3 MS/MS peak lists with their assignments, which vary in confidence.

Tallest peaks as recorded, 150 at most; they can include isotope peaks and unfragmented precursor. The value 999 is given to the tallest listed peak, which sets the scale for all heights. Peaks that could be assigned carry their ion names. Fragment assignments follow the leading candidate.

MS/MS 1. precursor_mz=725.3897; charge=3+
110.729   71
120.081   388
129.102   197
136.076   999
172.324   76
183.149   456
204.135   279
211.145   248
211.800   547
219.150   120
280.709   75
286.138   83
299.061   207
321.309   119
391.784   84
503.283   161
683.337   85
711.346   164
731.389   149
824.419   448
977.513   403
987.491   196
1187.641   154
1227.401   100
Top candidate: unknown
Neutral mass: 2173.147 Da

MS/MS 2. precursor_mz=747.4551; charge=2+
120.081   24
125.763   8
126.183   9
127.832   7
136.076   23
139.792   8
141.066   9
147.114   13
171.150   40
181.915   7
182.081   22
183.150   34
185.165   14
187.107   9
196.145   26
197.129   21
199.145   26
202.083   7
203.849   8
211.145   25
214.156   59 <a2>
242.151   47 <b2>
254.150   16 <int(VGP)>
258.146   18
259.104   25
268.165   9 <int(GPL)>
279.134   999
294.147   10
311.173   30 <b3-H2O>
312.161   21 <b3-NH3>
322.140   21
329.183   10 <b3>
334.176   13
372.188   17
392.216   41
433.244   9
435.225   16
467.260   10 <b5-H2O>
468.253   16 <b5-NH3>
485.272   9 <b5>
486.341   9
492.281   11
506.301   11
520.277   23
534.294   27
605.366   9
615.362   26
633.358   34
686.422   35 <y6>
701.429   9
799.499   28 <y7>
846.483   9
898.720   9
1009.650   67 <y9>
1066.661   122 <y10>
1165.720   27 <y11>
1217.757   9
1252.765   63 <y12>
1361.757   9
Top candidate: QLSVGPLLAE[+14.0157]AIIR, probability 35%; or other, probability 65%
Neutral mass: 1492.896 Da

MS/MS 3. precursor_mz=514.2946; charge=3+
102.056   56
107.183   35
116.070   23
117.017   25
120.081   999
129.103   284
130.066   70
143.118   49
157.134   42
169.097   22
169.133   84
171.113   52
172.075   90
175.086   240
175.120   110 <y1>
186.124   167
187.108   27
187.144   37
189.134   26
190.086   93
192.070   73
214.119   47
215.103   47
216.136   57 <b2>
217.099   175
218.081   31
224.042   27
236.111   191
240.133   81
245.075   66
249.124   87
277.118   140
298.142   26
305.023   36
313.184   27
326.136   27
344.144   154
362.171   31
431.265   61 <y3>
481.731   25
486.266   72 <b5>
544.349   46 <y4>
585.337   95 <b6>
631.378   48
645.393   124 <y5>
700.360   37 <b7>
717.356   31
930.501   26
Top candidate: SKGNVVDPVTLIE[+14.0157]R, probability 40%; or other, probability 60%
Neutral mass: 1539.862 Da

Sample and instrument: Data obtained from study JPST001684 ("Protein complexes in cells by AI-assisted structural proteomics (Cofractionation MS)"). Sample organism: Bacillus subtilis subsp. subtilis str. 168. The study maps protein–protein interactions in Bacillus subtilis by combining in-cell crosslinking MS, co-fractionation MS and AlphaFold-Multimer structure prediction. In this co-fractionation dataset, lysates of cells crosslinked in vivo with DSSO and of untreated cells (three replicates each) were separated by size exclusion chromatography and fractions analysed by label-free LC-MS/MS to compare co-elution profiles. Proteins were proteolysed with trypsin. Acquired on Q Exactive.